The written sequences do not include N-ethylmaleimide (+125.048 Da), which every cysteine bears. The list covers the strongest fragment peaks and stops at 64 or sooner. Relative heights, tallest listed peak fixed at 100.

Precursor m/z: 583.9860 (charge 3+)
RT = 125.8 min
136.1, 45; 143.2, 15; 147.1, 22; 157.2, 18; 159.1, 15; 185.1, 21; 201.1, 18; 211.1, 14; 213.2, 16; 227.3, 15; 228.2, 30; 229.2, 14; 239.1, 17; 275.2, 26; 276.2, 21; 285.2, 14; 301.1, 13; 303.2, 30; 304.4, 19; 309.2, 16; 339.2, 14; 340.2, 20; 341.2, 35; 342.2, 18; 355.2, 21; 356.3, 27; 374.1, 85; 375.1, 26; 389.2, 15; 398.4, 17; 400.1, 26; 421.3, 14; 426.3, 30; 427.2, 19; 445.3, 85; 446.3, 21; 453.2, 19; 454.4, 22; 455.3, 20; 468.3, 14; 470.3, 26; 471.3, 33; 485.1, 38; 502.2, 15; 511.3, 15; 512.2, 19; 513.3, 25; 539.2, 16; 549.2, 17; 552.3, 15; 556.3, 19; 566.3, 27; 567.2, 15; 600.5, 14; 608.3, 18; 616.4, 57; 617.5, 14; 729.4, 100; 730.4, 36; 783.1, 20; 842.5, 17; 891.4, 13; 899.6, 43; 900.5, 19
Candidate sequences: {"(ac)-LFAAYNEGIINLLEK": "85%", "something unlisted": "15%"}
PTMs: acetylation on the N-terminus
Error: +0.7 ppm
Share of listed intensity explained: 46%
Bond coverage: 10 of 14
Residues whose order the peaks leave open: L1-F2, N6-E7, N11-L12, L13-E14
Marked peaks:
136.1, 45 <imm(Y)>; 143.2, 15 <?>; 147.1, 22 <y1>; 157.2, 18 <?>; 159.1, 15 <?>; 185.1, 21 <?>; 201.1, 18 <?>; 211.1, 14 <?>; 213.2, 16 <?>; 227.3, 15 <?>; 228.2, 30 <?>; 229.2, 14 <?>; 239.1, 17 <?>; 275.2, 26 <a2>; 276.2, 21 <?>; 285.2, 14 <b2-H2O>; 301.1, 13 <?>; 303.2, 30 <b2>; 304.4, 19 <?>; 309.2, 16 <?>; 339.2, 14 <?>; 340.2, 20 <?>; 341.2, 35 <?>; 342.2, 18 <?>; 355.2, 21 <?>; 356.3, 27 <?>; 374.1, 85 <b3>; 375.1, 26 <b3 13C>; 389.2, 15 <y3>; 398.4, 17 <?>; 400.1, 26 <?>; 421.3, 14 <?>; 426.3, 30 <b7++>; 427.2, 19 <?>; 445.3, 85 <b4>; 446.3, 21 <b4 13C>; 453.2, 19 <?>; 454.4, 22 <?>; 455.3, 20 <?>; 468.3, 14 <?>; 470.3, 26 <?>; 471.3, 33 <?>; 485.1, 38 <?>; 502.2, 15 <y4 or b9-H2O++>; 511.3, 15 <b9++>; 512.2, 19 <?>; 513.3, 25 <?>; 539.2, 16 <?>; 549.2, 17 <?>; 552.3, 15 <?>; 556.3, 19 <?>; 566.3, 27 <?>; 567.2, 15 <?>; 600.5, 14 <?>; 608.3, 18 <b5>; 616.4, 57 <y5>; 617.5, 14 <y5 13C>; 729.4, 100 <y6>; 730.4, 36 <y6 13C>; 783.1, 20 <?>; 842.5, 17 <y7>; 891.4, 13 <?>; 899.6, 43 <y8>; 900.5, 19 <y8 13C>

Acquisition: Organisms in this study: Homo sapiens and Mus musculus. The study asks whether disrupting selenocysteine metabolism upstream of GPX4 drives oxidative cell death, measuring protein S-cysteinylation. PSTK-knockout human HT-1080 cells and Txnrd1-knockout mouse Pfa1 cells were treated with or without buthionine sulfoximine to deplete glutathione, in the presence of liproxstatin-1, and cysteinylated, NEM-capped and unmodified cysteines were quantified in the same run. Recorded for this sample: extract: in-gel tryptic digest. Cleavage enzyme: trypsin. Instrument: Orbitrap Fusion Lumos; fragmentation: HCD. Fragment tolerance: 0.5 m/z.